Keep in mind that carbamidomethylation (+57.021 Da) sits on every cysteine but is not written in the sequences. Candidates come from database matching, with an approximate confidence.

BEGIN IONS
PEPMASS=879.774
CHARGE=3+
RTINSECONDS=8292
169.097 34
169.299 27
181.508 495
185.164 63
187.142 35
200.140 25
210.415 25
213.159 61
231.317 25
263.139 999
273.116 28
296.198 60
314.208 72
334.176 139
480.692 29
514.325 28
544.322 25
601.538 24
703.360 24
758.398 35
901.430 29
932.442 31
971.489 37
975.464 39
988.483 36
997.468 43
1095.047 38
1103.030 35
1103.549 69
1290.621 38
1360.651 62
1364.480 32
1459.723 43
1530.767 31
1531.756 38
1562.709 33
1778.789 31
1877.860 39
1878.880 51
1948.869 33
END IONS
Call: VLTLSEDSPYETLHSFISNAVAPF
ID confidence: 0.90
Lower-ranked matches: nothing close
PTMs: none
Backbone bonds with an ion: 7 of 23
Protein: Cytoplasmic dynein 1 heavy chain 1 (DYNC1H1, Q14204)
Species: Homo sapiens
Measured neutral mass: 2636.300 Da
Cleavage: one end was not made by the enzyme
Peak assignments: y2 263.139; y3 334.176; b2 213.159; b3 314.208; b5 514.325; b7 758.398; b20^2 1103.030; b3-H2O 296.198; b16-H2O^2 901.430; a2 185.164; internal-AP 169.097

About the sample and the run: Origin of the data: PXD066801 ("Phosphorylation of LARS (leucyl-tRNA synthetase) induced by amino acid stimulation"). The sample was prepared from Homo sapiens. The proteins underwent trypsin digestion. The spectra were recorded on Orbitrap Eclipse.